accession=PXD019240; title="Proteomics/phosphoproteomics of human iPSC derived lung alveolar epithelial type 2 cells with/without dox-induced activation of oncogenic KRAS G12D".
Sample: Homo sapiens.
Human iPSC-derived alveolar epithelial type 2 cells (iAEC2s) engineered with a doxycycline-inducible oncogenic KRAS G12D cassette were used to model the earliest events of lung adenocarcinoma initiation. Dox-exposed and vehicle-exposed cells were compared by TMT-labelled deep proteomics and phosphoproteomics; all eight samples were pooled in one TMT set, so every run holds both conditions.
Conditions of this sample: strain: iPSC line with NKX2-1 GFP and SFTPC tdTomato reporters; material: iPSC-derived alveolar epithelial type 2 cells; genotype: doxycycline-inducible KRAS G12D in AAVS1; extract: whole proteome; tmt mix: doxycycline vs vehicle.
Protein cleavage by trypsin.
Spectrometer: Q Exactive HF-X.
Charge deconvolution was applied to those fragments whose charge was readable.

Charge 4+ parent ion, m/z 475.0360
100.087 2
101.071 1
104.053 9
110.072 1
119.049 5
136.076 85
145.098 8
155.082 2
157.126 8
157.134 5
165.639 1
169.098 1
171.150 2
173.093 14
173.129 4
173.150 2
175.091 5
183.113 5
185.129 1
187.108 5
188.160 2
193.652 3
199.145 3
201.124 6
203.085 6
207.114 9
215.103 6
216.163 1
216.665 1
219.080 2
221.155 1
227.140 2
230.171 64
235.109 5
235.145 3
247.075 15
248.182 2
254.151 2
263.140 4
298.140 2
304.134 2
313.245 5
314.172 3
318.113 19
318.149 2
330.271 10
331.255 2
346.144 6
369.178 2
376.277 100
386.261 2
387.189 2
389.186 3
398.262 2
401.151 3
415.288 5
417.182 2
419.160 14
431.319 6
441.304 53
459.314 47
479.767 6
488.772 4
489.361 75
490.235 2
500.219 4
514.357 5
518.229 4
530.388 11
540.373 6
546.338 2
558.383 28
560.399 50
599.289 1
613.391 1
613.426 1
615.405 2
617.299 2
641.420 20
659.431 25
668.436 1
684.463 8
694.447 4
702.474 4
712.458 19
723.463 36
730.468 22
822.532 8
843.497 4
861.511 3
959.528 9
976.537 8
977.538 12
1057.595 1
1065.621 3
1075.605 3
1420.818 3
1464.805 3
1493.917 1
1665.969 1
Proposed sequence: K(tmt)TVTAMDVVYALK(tmt) - 99%
Calculated monoisotopic mass: 1896.1160 Da
Mass error: -0.6 ppm
Explained intensity: 87%
Backbone bonds with an ion: 11 of 12
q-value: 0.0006
From protein: Histone H4 (H4C1, P62805)
Location: 80-92
Measured neutral mass: 1896.115 Da
Residues the ladder does not order: K1-T2
Assignments:
y1	376.28
y2	489.36
y3	560.40
y4	723.46
y5	822.53
b2	459.31
b3	558.38
b4	659.43
b5	730.47
b6	861.51
b7	976.54
b7^2	488.77
b8	1075.61
y11-H2O	1420.82
b2-H2O	441.30
b2-H2O^2	221.16
b3-H2O	540.37
b4-H2O	641.42
b5-H2O	712.46
b6-H2O	843.50
b7-H2O^2	479.77
b8-H2O	1057.60
a1	330.27
a2	431.32
a3	530.39
a5	702.47
internal TA-CO	145.10
internal TA-H2O	155.08
internal AL-CO	157.13
internal VV-CO	171.15
internal TA	173.09
internal TV-CO	173.13
internal AM-CO	175.09
internal TV-H2O	183.11
internal AL	185.13
internal DV-CO	187.11
internal VV	199.15
internal TV	201.12
internal AM	203.09
internal YA-CO	207.11
internal DV	215.10
internal MD-CO	219.08
internal YA	235.11
internal VY-CO	235.15
internal MD	247.08
internal VY	263.14
internal TAM	304.13
internal DVV	314.17
internal AMD	318.11
internal MDV	346.14
internal AMDV	417.18
internal TAMD	419.16
Imm-M	104.05
Imm-Y	136.08
cleaved tag	230.17